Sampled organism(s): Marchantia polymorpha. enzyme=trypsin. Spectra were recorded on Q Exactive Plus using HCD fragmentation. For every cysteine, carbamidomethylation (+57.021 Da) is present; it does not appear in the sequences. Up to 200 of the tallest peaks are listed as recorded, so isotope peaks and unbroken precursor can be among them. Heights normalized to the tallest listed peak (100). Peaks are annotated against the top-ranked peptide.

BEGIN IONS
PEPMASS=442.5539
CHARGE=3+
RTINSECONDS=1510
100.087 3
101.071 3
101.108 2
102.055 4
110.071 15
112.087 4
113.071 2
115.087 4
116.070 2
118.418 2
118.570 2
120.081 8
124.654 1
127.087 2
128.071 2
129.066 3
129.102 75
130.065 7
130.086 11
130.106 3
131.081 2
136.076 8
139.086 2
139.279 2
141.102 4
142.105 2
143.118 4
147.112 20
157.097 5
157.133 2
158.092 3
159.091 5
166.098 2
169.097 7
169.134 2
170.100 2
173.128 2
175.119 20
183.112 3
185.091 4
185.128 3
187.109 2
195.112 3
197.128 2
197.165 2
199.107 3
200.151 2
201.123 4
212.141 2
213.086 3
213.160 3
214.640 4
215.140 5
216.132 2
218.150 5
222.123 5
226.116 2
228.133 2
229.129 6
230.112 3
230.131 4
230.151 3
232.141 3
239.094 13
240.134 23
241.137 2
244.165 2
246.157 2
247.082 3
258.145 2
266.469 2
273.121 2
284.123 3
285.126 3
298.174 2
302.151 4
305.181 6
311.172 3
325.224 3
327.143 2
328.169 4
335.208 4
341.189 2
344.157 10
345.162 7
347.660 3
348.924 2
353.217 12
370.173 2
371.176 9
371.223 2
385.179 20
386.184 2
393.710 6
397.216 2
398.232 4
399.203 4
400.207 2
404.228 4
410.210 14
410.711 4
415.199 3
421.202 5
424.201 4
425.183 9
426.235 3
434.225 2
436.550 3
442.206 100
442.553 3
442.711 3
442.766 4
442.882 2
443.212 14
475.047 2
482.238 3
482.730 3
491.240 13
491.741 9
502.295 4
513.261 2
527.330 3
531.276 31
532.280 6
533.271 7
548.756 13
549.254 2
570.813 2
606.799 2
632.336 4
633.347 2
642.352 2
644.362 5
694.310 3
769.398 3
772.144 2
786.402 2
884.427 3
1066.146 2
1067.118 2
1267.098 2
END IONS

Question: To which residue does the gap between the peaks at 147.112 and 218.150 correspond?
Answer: That is a gap of 71.038, so it matches alanine (A) (residue mass 71.037).

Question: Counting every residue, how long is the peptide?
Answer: 11 residues.

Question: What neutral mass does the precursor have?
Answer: Mass (neutral) 1324.640 Da, computed as (m/z − 1.00728) × 3.

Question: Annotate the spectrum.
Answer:
m/z 101.108: immonium K
m/z 102.055: immonium E
m/z 110.071: immonium H
m/z 129.102: y1-H2O
m/z 130.086: y1-NH3
m/z 130.106: y1-H2O isotope
m/z 147.112: y1
m/z 159.091: immonium W
m/z 201.123: y2-NH3
m/z 212.141: b2-H2O
m/z 218.150: y2
m/z 230.151: b2
m/z 347.660: b6^2
m/z 404.228: y3
m/z 415.199: VEW internal
m/z 436.550: precursor-H2O^3
m/z 442.553: precursor^3
m/z 482.238: y8-H2O^2
m/z 482.730: y8-NH3^2
m/z 491.240: y8^2
m/z 491.741: y8^2 isotope
m/z 533.271: y4
m/z 548.756: y9^2
m/z 549.254: y9^2 isotope
m/z 632.336: y5
m/z 694.310: b6
m/z 769.398: y6
m/z 884.427: y7

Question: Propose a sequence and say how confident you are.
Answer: TKDPN(deam)HVEWAK [98%]

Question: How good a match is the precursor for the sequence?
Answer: With a calculated m/z of 442.5543, the error comes to -1.0 ppm.

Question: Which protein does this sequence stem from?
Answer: C-CAP/cofactor C-like domain-containing protein (AXG93_613s1030, A0A176VNS2), residues 200 to 210.

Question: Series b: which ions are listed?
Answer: b2 and b6.

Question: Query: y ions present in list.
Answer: y1, y2, y3, y4, y5, y6, y7, y8 and y9.